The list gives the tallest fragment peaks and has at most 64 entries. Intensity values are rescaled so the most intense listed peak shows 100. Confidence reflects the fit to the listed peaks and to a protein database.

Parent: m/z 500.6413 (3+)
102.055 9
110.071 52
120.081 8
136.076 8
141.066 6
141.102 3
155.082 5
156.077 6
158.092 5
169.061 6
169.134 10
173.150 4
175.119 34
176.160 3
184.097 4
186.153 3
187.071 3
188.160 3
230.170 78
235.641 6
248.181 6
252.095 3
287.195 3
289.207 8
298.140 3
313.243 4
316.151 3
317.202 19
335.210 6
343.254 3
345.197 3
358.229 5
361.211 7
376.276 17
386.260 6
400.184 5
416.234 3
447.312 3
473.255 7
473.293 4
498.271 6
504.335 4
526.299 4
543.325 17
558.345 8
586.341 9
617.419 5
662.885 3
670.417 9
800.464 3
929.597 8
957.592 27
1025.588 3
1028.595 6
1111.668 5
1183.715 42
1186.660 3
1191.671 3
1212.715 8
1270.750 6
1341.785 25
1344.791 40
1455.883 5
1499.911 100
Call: [+229.1629]-SPWK[+229.1629]PGTLR
Estimated confidence: almost certain, 99%
Other possibilities: -
Monoisotopic mass: 1498.9026 Da
Cleavages seen: 5 of 8
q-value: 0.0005
Taxon: Homo sapiens
Measured neutral mass: 1498.902 Da
Residues whose order the peaks leave open: P2-K4, P5-G6
What each peak is:
1499.911: precursor
230.170: whole tag
1183.715: y8
175.119: y1
957.592: b4
317.202: b1
543.325: y5
1212.715: b7
929.597: a4
289.207: a1
386.260: a2
158.092: y1-NH3
1111.668: b6
526.299: y5-NH3

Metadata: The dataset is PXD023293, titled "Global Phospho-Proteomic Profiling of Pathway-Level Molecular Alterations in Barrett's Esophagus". The sample derives from Homo sapiens. Sample conditions: material: esophageal biopsy; multiplexed: Barrett's esophagus, paired adjacent normal and non-Barrett's control biopsies. The digesting enzyme was trypsin. Measurements were performed with Q Exactive HF-X as the instrument. Where isotope peaks gave a fragment's charge, it was converted to its singly charged m/z.